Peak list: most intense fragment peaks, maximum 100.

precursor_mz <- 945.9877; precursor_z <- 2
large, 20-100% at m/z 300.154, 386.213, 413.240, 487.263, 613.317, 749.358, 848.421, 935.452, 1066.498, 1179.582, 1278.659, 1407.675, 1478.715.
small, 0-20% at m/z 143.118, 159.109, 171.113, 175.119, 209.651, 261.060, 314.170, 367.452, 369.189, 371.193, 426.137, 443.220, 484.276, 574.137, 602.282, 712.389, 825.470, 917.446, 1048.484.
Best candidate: AVELAEVLMSVFDTPNR
Confidence: almost certain
Modified residues: none; Chemical formula: C83H135N21O27S; Share of listed intensity explained: 94%; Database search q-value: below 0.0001; Measured neutral mass: 1889.961 Da; Order taken from the database: A1-V2, P15-N16
Labelled peaks:
- a2+, 143.12
- b2+, 171.11
- y1+, 175.12
- b3+, 300.15
- internal ELA, 314.17
- y3-NH3+, 369.19
- y3+, 386.21
- b4+, 413.24
- b5+, 484.28
- y4+, 487.26
- y5+, 602.28
- b6+, 613.32
- b7+, 712.39
- y6+, 749.36
- b8+, 825.47
- y7+, 848.42
- y8-H2O+, 917.45
- y8+, 935.45
- y9-H2O+, 1048.48
- y9+, 1066.50
- y10+, 1179.58
- y11+, 1278.66
- y12+, 1407.68
- y13+, 1478.72

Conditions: Species sampled: Sordaria macrospora. Conditions of this sample: strain: R19027 (wild type); genotype: wild type; genome: PRJNA391581; material: mycelium; time: 7 days; medium: BMM liquid medium; method: trypsin digestion, pH 8. Proteins were digested with trypsin.